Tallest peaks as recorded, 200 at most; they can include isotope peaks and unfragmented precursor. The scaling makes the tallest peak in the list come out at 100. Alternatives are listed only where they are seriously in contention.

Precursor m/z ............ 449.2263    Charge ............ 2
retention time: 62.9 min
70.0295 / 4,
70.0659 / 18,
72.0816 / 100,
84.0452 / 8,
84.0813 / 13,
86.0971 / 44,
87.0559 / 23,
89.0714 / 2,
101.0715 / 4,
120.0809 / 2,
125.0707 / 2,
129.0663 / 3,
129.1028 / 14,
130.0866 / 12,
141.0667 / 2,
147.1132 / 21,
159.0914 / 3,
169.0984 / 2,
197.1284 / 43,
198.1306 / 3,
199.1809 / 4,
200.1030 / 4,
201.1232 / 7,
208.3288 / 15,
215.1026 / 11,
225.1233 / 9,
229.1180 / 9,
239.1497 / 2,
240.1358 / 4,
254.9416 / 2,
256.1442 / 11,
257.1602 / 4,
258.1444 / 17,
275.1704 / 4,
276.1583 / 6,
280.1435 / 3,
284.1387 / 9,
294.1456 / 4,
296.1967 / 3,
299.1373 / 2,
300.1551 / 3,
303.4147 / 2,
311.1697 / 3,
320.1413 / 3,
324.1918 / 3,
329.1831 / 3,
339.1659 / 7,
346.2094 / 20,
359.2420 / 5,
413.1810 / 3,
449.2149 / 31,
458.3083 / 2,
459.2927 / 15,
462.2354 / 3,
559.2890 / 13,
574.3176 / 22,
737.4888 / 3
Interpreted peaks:
y(1) 147.1132
y(2) 276.1583
y(3) 462.2354
y(4) 559.2890
y(4)^2 280.1435
b(2) 225.1233
b(3) 339.1659
y(1)-H2O 129.1028
y(1)-NH3 130.0866
y(2)-H2O 258.1444
a(1) 84.0452
a(2) 197.1284
a(3) 311.1697
internal PWE 413.1810
immonium P 70.0659
immonium K-NH3 84.0813
immonium L/I 86.0971
immonium N 87.0559
immonium Q 101.0715
immonium W 159.0914
a(2)+i 198.1306
Potential peptides:
1. [Gln->pyro-Glu]-QLNPWEK | 99%
Modifications: cyclisation to pyroglutamate on the N-terminus
Chemical formula: C42H60N10O12
Precursor error: -1.3 ppm
Explained intensity: 45%
Protein match: ATP synthase complex subunit 8 (ATPase8, Q7HLH2)
Location: 47-53
Species: Felis catus
Order not shown by the fragments: Q1-L2

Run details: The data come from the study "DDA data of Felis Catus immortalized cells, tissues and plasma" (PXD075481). organism=Felis catus. Experimental condition: material: brain tissue; health: healthy. The proteins underwent trypsin digestion. Instrument = Q Exactive HF; fragmentation = HCD.